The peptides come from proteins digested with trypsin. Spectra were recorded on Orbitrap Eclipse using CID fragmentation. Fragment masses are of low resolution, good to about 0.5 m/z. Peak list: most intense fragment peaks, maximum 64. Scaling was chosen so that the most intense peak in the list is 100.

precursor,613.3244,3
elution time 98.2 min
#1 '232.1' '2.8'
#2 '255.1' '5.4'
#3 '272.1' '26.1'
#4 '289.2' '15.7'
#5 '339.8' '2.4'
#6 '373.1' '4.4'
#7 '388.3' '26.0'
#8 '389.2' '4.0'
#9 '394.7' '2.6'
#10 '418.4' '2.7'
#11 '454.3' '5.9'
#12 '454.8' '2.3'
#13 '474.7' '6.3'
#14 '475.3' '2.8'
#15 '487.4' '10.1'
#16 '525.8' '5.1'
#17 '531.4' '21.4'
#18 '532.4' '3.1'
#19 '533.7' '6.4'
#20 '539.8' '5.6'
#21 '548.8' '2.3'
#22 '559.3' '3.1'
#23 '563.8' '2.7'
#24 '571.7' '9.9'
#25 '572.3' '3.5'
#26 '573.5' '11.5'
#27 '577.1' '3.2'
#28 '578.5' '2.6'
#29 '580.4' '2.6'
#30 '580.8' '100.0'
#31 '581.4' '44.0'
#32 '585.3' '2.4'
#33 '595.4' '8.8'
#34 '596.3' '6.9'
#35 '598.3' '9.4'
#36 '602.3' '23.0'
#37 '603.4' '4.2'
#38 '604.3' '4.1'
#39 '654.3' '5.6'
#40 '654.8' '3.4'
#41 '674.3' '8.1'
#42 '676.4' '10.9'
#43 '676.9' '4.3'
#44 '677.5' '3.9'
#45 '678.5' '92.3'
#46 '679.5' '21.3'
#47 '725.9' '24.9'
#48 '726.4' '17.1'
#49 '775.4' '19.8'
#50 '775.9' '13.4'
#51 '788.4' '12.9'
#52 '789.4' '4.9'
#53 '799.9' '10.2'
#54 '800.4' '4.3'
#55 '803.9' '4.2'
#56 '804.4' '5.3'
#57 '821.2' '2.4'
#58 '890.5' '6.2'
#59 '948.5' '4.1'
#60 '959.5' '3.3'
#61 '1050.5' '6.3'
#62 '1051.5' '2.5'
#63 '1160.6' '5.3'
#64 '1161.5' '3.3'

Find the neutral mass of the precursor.
Subtract 1.00728 from the m/z and multiply the result by 3: 1836.951 Da.

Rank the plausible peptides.
#1 (tmtpro)-LLFPDC(cam)WDVVGGR | 0.99

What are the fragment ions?
232.1 = y2, 272.1 = y3-17, 289.2 = y3, 388.3 = y4, 389.2 = y4 M+1, 394.7 = y7^2, 418.4 = b1, 474.7 = y8^2, 487.4 = y5, 525.8 = b6^2, 531.4 = b2, 571.7 = y10-18^2, 580.8 = y10^2, 585.3 = y6-17, 602.3 = y6, 603.4 = y6 M+1, 654.3 = y11^2, 676.4 = b8^2, 678.5 = b3, 679.5 = b3 M+1, 725.9 = b9^2, 775.4 = b10^2 or b4, 788.4 = y7, 789.4 = y7 M+1, 803.9 = b11^2, 890.5 = b5, 948.5 = y8, 1050.5 = b6, 1051.5 = b6 M+1, 1160.6 = y10, 1161.5 = y10 M+1

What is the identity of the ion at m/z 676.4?
At m/z 676.4 the ion is b8^2, which denotes the first 8 residues (LLFPDCWD), charge 2+.